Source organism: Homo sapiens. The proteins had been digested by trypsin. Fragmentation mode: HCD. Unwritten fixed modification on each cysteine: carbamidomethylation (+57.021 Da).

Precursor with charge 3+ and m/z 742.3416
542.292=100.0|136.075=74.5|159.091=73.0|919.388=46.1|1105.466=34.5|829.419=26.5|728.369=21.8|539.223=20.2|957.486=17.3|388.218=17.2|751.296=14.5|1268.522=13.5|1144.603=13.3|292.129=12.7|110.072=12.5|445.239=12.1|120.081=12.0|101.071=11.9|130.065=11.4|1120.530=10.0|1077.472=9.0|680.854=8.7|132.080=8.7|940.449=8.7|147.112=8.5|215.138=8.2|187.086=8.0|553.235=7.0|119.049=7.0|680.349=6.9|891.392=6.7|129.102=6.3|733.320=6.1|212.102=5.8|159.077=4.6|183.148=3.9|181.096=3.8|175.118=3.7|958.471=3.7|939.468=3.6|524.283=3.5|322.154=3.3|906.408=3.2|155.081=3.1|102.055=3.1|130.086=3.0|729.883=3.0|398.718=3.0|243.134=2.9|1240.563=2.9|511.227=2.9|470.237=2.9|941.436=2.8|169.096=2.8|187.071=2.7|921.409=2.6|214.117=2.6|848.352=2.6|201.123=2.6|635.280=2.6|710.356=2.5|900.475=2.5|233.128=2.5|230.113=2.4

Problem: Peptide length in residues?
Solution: 20 residues long.

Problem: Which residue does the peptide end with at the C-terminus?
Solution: Lysine, K.

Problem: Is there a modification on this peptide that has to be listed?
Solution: No modifications to list.

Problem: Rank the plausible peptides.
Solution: DASQHPDPAWYQTWPGPGSK (prob. 99%)

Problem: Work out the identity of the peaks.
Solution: 101.07 (Q immonium), 110.07 (H immonium), 129.10 (y1-H2O), 130.09 (y1-NH3), 136.08 (Y immonium), 147.11 (y1), 155.08 (int PG), 159.08 (a2), 159.09 (W immonium), 169.10 (int PA), 187.07 (b2), 212.10 (int GPG), 214.12 (y5-H2O++), 230.11 (int QT), 292.13 (int YQ), 388.22 (y4), 445.24 (y5), 470.24 (y9-H2O++), 511.23 (a5), 524.28 (y6-H2O), 539.22 (b5), 542.29 (y6), 553.24 (b10++), 710.36 (y7-H2O), 728.37 (y7), 751.30 (b7), 829.42 (y8), 848.35 (b8), 891.39 (a9), 919.39 (b9), 939.47 (y9-H2O), 940.45 (y9-NH3), 1077.47 (a10), 1105.47 (b10), 1120.53 (y10), 1268.52 (b11)

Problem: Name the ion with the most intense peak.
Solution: Peak m/z 542.292 -> y6: the last 6 residues (PGPGSK), charge 1+.